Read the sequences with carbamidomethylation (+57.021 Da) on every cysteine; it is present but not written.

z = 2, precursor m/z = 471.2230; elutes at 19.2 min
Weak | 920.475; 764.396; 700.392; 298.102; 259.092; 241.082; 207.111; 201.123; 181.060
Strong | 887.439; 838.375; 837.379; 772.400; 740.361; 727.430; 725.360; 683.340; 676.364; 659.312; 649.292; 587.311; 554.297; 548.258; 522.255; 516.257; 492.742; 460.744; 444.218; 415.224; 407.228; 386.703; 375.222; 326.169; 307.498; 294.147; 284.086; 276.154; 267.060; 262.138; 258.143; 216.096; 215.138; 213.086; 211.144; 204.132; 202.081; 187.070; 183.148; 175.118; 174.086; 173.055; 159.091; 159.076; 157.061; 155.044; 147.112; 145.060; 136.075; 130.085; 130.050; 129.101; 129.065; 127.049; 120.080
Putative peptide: NSGEFLM[+15.9949]K
Est. probability: 0.99
Modified residues: oxidation on M7
Molecular formula: C40H64N10O14S
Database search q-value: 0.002
From protein: Asparagine--tRNA ligase, cytoplasmic (nars-1, Q19722)
Location: 35-42
Observed mass: 940.431 Da
Annotated peaks:
y1+ 147.112
y2+ 294.147
y3+ 407.228
y4+ 554.297
y5+ 683.340
y6+ 740.361
b2+ 202.081
y1-H2O+ 129.101
y1-NH3+ 130.085
y6-CH4SO+ 676.364
a2+ 174.086
Imm-F 120.080

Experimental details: Species of origin: Caenorhabditis elegans. Conditions of this sample: material: embryos; treatment: heat stress (26 °C); extract: GFP-Trap immunoprecipitation. Enzymatic digestion was performed using trypsin. Mass spectrometer: Orbitrap Exploris 480. Fragmentation method: HCD.